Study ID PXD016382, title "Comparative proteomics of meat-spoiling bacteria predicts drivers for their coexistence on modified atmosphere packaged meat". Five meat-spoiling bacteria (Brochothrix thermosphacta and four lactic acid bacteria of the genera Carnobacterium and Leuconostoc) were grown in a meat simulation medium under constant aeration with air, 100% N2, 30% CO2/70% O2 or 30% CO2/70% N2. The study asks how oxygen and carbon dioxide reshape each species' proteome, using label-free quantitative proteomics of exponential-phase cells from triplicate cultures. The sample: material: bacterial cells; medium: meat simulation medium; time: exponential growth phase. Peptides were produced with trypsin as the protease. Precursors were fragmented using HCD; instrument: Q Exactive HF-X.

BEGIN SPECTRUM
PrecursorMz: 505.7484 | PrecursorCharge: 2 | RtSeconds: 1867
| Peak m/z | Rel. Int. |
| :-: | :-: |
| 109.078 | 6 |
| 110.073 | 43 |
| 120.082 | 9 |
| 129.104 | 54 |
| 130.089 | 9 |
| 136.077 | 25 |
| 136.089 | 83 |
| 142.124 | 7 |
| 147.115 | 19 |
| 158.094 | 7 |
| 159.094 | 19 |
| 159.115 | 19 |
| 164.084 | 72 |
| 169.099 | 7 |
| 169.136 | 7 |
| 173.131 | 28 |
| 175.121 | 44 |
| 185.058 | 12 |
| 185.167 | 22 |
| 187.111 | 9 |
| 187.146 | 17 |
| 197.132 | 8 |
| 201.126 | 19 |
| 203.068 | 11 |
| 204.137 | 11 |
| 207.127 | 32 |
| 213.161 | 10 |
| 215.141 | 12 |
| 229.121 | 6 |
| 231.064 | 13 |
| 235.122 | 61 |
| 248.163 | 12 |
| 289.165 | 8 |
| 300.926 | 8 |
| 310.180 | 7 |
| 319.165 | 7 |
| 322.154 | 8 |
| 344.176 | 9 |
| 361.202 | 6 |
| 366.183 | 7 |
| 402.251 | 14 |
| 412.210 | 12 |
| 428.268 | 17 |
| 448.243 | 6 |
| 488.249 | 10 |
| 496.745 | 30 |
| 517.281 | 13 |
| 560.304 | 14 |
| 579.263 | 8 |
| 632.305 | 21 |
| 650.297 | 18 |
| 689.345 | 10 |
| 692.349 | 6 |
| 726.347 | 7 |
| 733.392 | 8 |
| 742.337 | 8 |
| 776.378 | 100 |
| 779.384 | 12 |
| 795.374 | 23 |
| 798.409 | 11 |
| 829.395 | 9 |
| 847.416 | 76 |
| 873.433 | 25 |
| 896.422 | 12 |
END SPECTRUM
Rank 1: [Delta:H(2)C(2)]-HASEQAWR
P(correct): 0.85
Not ruled out: nothing close
Modified residues: an acetaldehyde adduct on the N-terminus
Theoretical neutral mass: 1009.4730 Da
Share of listed intensity explained: 52%
Cleavages seen: 7 of 7
From protein: Phosphoketolase family protein (KII88_08430, A0AB35G1H8)
Location: 524-531
Protein's organism: Leuconostoc gelidum
Observed mass: 1009.482 Da
Order taken from the database: none
Peak labels: Imm-H 110.073, a1 136.089, y1-NH3 158.094, Imm-W 159.094, b1 164.084, y1 175.121, a2 207.127, b2 235.122, b3 322.154, y2-NH3 344.176, y2 361.202, precursor-H2O++ 496.745, y4 560.304, b5 579.263, b6 650.297, y5 689.345, y6 776.378, y7 847.416